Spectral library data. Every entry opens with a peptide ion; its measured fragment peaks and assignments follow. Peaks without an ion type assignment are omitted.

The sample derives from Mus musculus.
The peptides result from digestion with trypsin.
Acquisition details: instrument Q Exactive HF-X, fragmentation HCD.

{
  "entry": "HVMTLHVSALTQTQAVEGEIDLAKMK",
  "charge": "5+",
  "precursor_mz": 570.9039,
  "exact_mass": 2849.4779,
  "mz": [237.135, 301.151, 360.188, 406.251, 479.750, 488.755, 586.815, 652.347, 705.395, 818.472, 947.526, 948.537, 976.501, 1004.542, 1089.598, 1115.583, 1133.580, 1172.624, 1190.637, 1232.661, 1303.692],
  "intensity": [53, 19, 39, 54, 85, 100, 75, 49, 77, 43, 13, 13, 15, 78, 14, 12, 53, 8, 6, 13, 9],
  "ion": ["b2", "internal-TQA", "b6(2+)", "y3", "b9-H2O(2+)", "b9(2+)", "b11-H2O(2+)", "y12(2+)", "y6", "y7", "y8", "y8 13C", "b9", "y9", "b10", "y10-H2O", "y10", "b11-H2O", "b11", "y11", "y12"]
}
Assignment confidence: 0.99

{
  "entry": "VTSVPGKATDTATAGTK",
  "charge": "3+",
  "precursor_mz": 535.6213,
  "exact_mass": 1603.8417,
  "mz": [129.102, 147.113, 173.129, 201.124, 270.145, 283.177, 305.182, 354.215, 369.215, 376.221, 477.267, 532.783, 600.815, 609.820, 649.354, 702.872, 753.398, 764.383, 865.427, 918.452, 936.463, 1064.549, 1121.584, 1218.643],
  "intensity": [31, 12, 36, 24, 24, 18, 5, 9, 6, 4, 6, 8, 12, 100, 9, 6, 8, 7, 14, 2, 19, 1, 4, 7],
  "ion": ["y1-H2O", "y1", "a2", "b2", "b3-H2O", "internal-PGK", "y3", "internal-PGKA", "b4-H2O", "y4", "y5", "y11(2+)", "y13-H2O(2+)", "y13(2+)", "y7", "y15(2+)", "y16(2+)", "y8", "y9", "y10-H2O", "y10", "y11", "y12", "y13"]
}
Assignment confidence: 0.99

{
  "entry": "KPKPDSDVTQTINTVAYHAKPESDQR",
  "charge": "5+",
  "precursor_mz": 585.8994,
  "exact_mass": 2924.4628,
  "mz": [226.155, 228.135, 230.114, 303.178, 384.698, 434.232, 615.801, 651.315, 700.851, 731.330, 751.373, 808.395, 859.429, 867.459, 915.463, 930.464, 968.508, 1067.523, 1096.563, 1301.619],
  "intensity": [20, 22, 23, 86, 20, 16, 20, 57, 36, 77, 43, 100, 23, 35, 16, 31, 15, 19, 5, 7],
  "ion": ["b2", "internal-IN", "internal-TQ", "y2", "b7(2+)", "b8(2+)", "y10(2+)", "y11(2+)", "y12(2+)", "y6", "y13(2+)", "y14(2+)", "y7", "b8", "y16(2+)", "y8", "b9", "y9", "b10", "y11"]
}
Assignment confidence: 0.99